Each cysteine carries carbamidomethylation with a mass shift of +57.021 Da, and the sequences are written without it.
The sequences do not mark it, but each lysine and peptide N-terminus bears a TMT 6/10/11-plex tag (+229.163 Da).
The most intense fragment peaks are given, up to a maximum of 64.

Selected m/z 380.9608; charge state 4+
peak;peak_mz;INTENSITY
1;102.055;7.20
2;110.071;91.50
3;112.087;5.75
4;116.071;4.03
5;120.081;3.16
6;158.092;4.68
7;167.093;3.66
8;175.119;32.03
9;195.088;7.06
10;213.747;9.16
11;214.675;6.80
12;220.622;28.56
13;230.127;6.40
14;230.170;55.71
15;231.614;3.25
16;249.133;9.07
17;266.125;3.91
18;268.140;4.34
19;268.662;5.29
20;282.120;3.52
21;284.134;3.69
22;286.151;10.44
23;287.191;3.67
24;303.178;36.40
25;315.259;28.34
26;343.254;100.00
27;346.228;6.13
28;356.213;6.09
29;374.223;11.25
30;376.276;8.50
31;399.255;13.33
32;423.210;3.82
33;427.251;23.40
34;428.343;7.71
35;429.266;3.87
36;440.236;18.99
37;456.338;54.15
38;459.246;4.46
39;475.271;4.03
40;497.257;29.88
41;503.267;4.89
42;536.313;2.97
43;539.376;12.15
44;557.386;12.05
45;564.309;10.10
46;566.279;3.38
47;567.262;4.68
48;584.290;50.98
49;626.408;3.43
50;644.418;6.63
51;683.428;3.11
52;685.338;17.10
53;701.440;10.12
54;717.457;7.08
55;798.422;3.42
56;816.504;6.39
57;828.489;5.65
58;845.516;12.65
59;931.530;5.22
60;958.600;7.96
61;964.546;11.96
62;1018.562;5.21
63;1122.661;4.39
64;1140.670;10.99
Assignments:
imm(H): 110.071
intact tag: 230.170
y1: 175.119
b2: 374.223
imm(E): 102.055
y3²⁺: 230.127
y4: 816.504
a2: 346.228
b2-H2O: 356.213
imm(R-NH3): 112.087
y5: 931.530
y6: 1018.562
b3: 503.267
y1-NH3: 158.092
y3: 459.246
a3: 475.271
b1: 287.191
imm(F): 120.081
Matches:
1. GSESDKHFR, 99%
Modified residues: only the fixed ones
Error: -0.5 ppm
Matched intensity: 29%
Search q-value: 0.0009
Taxon: Homo sapiens
Residues the ladder does not order: H7-F8

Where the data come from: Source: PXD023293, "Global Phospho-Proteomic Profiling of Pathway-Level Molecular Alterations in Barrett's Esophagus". Derived from Homo sapiens. Sample details: material: esophageal biopsy; multiplexed: Barrett's esophagus, paired adjacent normal and non-Barrett's control biopsies. Proteins were cut into peptides with trypsin. Mass spectrometer: Q Exactive HF-X. Peaks come from MaxQuant's processed lists, in which most multiply charged fragments are given as 1+.